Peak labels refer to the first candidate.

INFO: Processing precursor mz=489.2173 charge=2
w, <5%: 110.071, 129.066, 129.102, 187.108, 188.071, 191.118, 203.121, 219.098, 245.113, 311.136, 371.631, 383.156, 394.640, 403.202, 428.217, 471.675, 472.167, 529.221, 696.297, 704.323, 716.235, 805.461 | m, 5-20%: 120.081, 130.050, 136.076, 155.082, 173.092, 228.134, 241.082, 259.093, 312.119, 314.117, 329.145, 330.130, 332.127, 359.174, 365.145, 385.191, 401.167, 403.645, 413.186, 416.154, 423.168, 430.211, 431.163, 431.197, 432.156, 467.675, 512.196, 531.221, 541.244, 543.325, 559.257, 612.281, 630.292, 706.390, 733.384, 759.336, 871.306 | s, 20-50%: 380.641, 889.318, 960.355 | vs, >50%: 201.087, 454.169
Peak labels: 173.092 (a2+), 201.087 (b2+), 219.098 (y2+), 311.136 (internal QAE-H2O), 314.117 (b3-H2O+), 329.145 (internal QAE), 330.130 (y3-H2O+), 332.127 (b3+), 359.174 (internal MVQ), 401.167 (y4-H2O+), 403.202 (a4+), 413.186 (b4-H2O+), 428.217 (internal VQAE), 430.211 (internal AMVQ), 431.197 (b4+), 529.221 (y5-H2O+), 541.244 (b5-H2O+), 559.257 (b5+), 612.281 (b6-H2O+), 630.292 (b6+), 759.336 (b7+)
Best hit: EAMVQAEEA - 99%
Mods: none
Calculated monoisotopic mass: 976.4172 Da
Mass error: +2.9 ppm
Intensity explained: 40%
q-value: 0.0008
Protein's organism: Homo sapiens

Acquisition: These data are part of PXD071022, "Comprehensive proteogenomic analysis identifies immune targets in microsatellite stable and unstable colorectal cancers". Derived from Homo sapiens. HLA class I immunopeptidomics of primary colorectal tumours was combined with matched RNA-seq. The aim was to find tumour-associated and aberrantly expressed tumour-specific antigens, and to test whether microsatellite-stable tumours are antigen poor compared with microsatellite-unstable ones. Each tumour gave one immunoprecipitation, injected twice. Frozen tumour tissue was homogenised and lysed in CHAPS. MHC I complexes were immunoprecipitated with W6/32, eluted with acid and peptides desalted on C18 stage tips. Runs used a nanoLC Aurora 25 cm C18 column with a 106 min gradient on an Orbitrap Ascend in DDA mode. Sample conditions: material: primary tumor tissue (colon); clinical group: colorectal adenocarcinoma; extract: HLA class I peptides (W6/32 immunoprecipitation). No protease was added before measurement. The peptides were measured on Orbitrap Ascend.